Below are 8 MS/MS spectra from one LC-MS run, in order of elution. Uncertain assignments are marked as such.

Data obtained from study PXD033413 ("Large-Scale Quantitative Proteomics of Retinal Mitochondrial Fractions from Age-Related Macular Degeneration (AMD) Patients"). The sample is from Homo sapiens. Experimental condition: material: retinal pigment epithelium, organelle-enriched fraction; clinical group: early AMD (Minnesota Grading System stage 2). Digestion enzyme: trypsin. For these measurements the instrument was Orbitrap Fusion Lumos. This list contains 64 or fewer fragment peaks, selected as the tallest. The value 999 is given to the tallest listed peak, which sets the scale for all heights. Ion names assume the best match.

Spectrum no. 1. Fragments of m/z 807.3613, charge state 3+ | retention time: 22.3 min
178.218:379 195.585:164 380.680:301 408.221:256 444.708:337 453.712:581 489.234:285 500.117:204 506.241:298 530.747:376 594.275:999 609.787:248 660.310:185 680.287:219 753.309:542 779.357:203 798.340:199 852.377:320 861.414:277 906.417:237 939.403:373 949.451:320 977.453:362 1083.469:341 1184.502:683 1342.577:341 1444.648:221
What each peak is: y4 506.241, y6 753.309, y7 852.377, y8 939.403, y10 1083.469, y11 1184.502, y13 1342.577, b5 594.275, b8 906.417, b8^2 453.712, b9 977.453, b9^2 489.234, b7-18^2 380.680, b8-18^2 444.708, b10-18^2 530.747, b12-18^2 609.787, b13-18^2 660.310
Suggested sequence: RGHQDPSQATGTTGSSVSC(cam)TEEK [0.90]
Organism: Homo sapiens | Precursor neutral mass: 2419.062 Da

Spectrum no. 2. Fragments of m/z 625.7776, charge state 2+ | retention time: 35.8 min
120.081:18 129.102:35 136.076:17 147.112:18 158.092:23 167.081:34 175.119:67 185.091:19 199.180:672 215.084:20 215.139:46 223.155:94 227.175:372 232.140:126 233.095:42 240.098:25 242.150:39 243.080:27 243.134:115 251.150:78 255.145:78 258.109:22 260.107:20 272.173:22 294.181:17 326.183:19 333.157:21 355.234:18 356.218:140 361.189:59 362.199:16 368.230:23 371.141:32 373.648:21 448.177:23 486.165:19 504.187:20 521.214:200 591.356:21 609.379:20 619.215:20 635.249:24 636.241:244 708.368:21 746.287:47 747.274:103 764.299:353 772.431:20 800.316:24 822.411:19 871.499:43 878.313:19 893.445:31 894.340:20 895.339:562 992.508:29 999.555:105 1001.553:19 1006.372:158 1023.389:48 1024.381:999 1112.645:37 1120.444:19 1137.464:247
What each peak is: y1 175.119, y2 232.140, y4 521.214, y5 636.241, y6 764.299, y7 895.339, y7^2 448.177, y8 1024.381, y9 1137.464, b2 227.175, b3 356.218, y1-17 158.092, y4-17 504.187, y5-17 619.215, y6-18 746.287, y6-17 747.274, y6-18^2 373.648, y7-17 878.313, y8-18 1006.372, y9-17 1120.444, a2 199.180, internal-LE-28 215.139, internal-LE 243.134, internal-MQ 260.107
Suggested sequence: ILEMQN(deam)C(cam)EGR [0.99]
Organism: Homo sapiens | Precursor neutral mass: 1249.541 Da

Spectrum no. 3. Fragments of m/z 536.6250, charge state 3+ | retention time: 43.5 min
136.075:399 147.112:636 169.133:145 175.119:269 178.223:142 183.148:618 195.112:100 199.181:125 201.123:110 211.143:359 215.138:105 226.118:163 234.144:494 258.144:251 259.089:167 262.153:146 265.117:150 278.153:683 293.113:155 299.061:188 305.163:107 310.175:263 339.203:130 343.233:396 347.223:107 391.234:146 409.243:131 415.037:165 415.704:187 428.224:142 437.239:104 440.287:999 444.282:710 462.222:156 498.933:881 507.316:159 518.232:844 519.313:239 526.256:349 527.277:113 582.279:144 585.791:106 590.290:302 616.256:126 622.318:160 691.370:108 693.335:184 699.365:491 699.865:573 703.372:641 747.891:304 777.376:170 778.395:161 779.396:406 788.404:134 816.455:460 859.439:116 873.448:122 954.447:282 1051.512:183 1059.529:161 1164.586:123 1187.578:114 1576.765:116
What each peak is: y1 147.112, y2 234.144, y4 444.282, y7^2 437.239, y9 1059.529, y10 1187.578, y12^2 699.365, y13^2 747.891, y13^3 498.933, b2 211.143, b10 1164.586, b11-18^2 622.318, a2 183.148, internal-PLQ 339.203, y12^2 iso1 699.865
Suggested sequence: IPPLQADK(cam)EDPISK [0.45]; else IPPLQAD(cam)KEDPISK [0.15]; else IPPLQADKED(cam)PISK [0.05]; else IPPLQADKE(cam)DPISK [0.05]
Precursor neutral mass: 1606.853 Da

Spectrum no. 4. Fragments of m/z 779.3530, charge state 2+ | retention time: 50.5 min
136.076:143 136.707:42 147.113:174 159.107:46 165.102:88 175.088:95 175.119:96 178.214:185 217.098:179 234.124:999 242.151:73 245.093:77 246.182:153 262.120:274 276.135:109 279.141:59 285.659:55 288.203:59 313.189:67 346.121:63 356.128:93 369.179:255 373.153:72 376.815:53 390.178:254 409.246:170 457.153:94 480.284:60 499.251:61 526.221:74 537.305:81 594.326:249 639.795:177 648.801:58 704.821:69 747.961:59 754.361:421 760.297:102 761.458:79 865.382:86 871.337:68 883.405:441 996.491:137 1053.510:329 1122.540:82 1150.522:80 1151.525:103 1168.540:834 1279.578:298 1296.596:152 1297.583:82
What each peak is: y1 147.113, y8 883.405, y9 996.491, y10 1053.510, y11 1168.540, y12 1296.596, y12^2 648.801, b2 262.120, b3 390.178, y8-18 865.382, y11-18 1150.522, y11-17 1151.525, y12-17 1279.578, y12-18^2 639.795, b2-17 245.093, b3-17 373.153, a2 234.124, internal-FQ 276.135, internal-C(cam)GGA 346.121, Imm-Y 136.076
Suggested sequence: NFQDGIDC(cam)GGAYIK [0.90]
Organism: Homo sapiens | Precursor neutral mass: 1556.691 Da

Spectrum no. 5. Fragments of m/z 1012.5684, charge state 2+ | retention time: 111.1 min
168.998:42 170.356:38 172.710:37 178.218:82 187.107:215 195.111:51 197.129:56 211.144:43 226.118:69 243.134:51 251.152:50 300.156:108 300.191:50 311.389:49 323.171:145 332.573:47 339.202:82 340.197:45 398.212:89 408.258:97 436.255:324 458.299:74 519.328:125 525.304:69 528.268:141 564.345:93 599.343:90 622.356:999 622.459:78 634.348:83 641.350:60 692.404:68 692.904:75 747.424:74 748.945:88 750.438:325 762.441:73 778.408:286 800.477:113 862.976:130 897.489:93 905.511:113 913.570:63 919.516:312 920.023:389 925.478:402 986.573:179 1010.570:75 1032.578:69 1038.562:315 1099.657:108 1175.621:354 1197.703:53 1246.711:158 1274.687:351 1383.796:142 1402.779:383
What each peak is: y2 187.107, y3 300.191, y5 525.304, y6 622.356, y9 986.573, y10 1099.657, y12 1383.796, y12^2 692.404, y13^2 748.945, b2 243.134, b3 300.156, b5 528.268, b6 641.350, b7 778.408, b8 925.478, b9 1038.562, b10 1175.621, b11 1274.687, b12 1402.779, b15^2 862.976, b16^2 919.516, a9 1010.570, internal-PP 195.111, internal-LP 211.144, internal-PQ 226.118, internal-IH 251.152, internal-PPQ 323.171, internal-PQL 339.202, internal-PPQL 436.255, y12^2 iso1 692.904, b16^2 iso1 920.023
Suggested sequence: IEGLDIHFIHVKPPQLPA [0.99]
Organism: Homo sapiens | Precursor neutral mass: 2023.122 Da

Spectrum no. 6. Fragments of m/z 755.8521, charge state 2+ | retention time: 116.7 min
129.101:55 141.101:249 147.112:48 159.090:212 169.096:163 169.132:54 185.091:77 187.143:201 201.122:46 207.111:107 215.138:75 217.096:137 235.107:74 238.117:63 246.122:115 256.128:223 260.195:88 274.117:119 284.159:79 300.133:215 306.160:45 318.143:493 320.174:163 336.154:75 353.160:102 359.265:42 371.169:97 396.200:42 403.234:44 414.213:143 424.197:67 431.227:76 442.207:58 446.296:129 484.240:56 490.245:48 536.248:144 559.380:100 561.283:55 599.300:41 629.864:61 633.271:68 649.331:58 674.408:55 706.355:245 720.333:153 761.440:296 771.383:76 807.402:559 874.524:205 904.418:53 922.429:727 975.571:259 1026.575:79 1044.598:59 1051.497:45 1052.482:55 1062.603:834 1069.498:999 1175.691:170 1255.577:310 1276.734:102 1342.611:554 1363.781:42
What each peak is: y2 306.160, y4 536.248, y5 649.331, y6 706.355, y7 807.402, y8 922.429, y9 1069.498, y10 1255.577, y11 1342.611, y12^2 720.333, b2 169.096, b3 256.128, b4 442.207, y8-18 904.418, b3-18 238.117, b4-18 424.197, a2 141.101, a4 414.213, internal-PS 185.091, internal-LS 201.122, internal-SW-28 246.122, internal-SW 274.117, internal-PSW-18 353.160, internal-PSW 371.169, internal-PSWFD 633.271, Imm-W 159.090
Suggested sequence: APSWFDTGLSE(me)MR [0.50]; else APSWFDTGLSEMR(me) [0.35]
Organism: Homo sapiens | Precursor neutral mass: 1509.690 Da

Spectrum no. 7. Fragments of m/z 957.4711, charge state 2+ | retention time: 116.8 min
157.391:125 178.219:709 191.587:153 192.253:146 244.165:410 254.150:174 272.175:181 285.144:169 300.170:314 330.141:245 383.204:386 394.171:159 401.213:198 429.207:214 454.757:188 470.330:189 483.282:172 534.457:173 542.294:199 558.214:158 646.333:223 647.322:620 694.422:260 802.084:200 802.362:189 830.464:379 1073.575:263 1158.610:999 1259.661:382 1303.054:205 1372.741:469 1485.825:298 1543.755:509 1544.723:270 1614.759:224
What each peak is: y6 830.464, y9 1073.575, y13 1543.755, y14 1614.759, b2 300.170, a2 272.175
Suggested sequence: LWAPDEESGVWLEQVR [0.70]
Precursor neutral mass: 1912.928 Da

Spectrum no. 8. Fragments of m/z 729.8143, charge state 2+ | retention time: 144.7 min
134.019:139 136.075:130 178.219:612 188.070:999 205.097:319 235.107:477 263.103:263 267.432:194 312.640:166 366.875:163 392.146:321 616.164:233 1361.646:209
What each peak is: y1 205.097, b2 263.103, b3 392.146, a2 235.107
Suggested sequence: DFEFPSEMTGIW [0.85]
Organism: Homo sapiens | Precursor neutral mass: 1457.614 Da